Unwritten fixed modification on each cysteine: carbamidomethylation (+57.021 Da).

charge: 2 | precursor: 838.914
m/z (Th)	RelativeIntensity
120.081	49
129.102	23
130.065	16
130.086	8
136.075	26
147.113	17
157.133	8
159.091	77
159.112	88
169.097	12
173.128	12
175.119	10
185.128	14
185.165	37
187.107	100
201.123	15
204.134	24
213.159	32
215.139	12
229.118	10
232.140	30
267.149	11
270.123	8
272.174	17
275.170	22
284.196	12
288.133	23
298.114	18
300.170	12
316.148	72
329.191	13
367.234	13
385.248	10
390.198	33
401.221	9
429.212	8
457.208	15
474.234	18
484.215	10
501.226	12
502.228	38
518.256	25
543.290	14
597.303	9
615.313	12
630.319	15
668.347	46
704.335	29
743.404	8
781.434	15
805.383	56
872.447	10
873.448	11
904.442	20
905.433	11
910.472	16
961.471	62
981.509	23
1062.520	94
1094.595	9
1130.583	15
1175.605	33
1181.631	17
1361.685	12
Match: SVEWLTGVTWQDAGK [high, 99%]
Theoretical neutral mass: 1675.8206 Da; Cleavages seen: 12 of 14; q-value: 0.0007; Measured neutral mass: 1675.813 Da; Termini: one end was not made by the enzyme
Peaks accounted for:
- y1+, 147.113
- y2+, 204.134
- y3+, 275.170
- y4+, 390.198
- y5+, 518.256
- y6+, 704.335
- y7+, 805.383
- y9+, 961.471
- y10+, 1062.520
- y11+, 1175.605
- y12+, 1361.685
- b2+, 187.107
- b3+, 316.148
- b4+, 502.228
- b5+, 615.313
- b8+, 872.447
- y1-H2O+, 129.102
- y1-NH3+, 130.086
- y5-NH3+, 501.226
- b2-H2O+, 169.097
- b4-H2O+, 484.215
- b5-H2O+, 597.303
- a2+, 159.112
- a4+, 474.234
- int(VT-CO), 173.128
- int(VT), 201.123
- int(LT), 215.139
- int(VE), 229.118
- int(TW-H2O), 270.123
- int(WL-CO), 272.174
- int(TW), 288.133
- int(WL), 300.170
- int(EWL), 429.212
- Imm-W, 159.091
- b8+ isotope, 873.448

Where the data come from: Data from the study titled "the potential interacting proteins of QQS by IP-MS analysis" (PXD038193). Derived from Arabidopsis thaliana. The digest was prepared with trypsin. MS2 spectra: HCD, acquired on LTQ.